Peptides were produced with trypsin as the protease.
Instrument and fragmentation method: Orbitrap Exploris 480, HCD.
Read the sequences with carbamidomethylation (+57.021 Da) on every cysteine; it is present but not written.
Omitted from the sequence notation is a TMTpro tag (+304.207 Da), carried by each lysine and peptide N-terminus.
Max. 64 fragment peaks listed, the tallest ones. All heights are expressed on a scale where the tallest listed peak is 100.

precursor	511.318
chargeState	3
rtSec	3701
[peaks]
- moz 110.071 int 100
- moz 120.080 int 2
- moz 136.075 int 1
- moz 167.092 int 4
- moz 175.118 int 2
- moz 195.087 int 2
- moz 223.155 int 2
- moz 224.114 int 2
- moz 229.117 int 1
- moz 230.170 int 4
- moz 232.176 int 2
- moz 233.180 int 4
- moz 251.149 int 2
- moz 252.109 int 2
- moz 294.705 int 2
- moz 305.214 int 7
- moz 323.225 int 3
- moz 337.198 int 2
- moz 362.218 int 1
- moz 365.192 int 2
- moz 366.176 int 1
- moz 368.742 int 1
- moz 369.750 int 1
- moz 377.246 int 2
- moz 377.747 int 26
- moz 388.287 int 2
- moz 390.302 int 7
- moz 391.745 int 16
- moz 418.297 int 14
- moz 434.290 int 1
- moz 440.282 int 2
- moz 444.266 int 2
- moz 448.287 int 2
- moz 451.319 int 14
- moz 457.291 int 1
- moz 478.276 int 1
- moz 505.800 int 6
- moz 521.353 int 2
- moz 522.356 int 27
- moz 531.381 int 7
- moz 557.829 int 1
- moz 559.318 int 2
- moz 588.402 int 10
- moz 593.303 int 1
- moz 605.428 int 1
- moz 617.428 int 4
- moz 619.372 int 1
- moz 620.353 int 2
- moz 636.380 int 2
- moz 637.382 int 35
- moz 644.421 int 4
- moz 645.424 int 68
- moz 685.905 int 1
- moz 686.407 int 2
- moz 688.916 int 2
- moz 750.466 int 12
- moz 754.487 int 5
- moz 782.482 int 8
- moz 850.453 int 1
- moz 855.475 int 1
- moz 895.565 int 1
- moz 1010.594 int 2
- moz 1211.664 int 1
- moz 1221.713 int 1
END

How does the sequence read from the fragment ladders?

The precursor at m/z 511.318 with charge 3+ has a neutral mass of 1530.932 Da.

y series | from C-terminus | start H2O + H+ (19.018):
y1 451.319: +432.301 = K(+304.21)
y2 522.356: +71.037 = A
y3 637.382: +115.026 = D
y4 750.466: +113.084 = L/I
Remainder from the last y ion to MH+: 781.47 = an unassigned stretch

b series read N-terminus first; origin at a proton (1.007):
b1 418.297: +417.290 = L/I with the terminal +304.21
b2 531.381: +113.084 = L/I
b3 588.402: +57.021 = G
b4 645.424: +57.022 = G
b5 782.482: +137.058 = H
b6 895.565: +113.083 = L/I
b7 1010.594: +115.029 = D
What remains between the final b ion and the whole peptide (MH+, less water)? 503.33 = a gap that could be A + K(+304.21)

We match the spectrum to ILGGHLDAK, calculated mass 1530.938 Da. The mass differences alone cannot distinguish L from I.

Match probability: 99%
Peak assignments:
110.071  immonium H
167.092  internal GH-CO
195.087  internal GH
223.155  internal HL-CO
229.117  internal LD
251.149  internal HL
252.109  internal GGH
305.214  tag ion
365.192  internal LGGH
366.176  internal HLD
390.302  a1
391.745  b5++
418.297  b1
434.290  y1-NH3
444.266  y5++
448.287  b6++
451.319  y1
505.800  b7++
522.356  y2
531.381  b2
557.829  y8++
588.402  b3
617.428  a4
619.372  y3-H2O
620.353  y3-NH3
637.382  y3
645.424  b4
750.466  y4
754.487  a5
782.482  b5
895.565  b6
1010.594  b7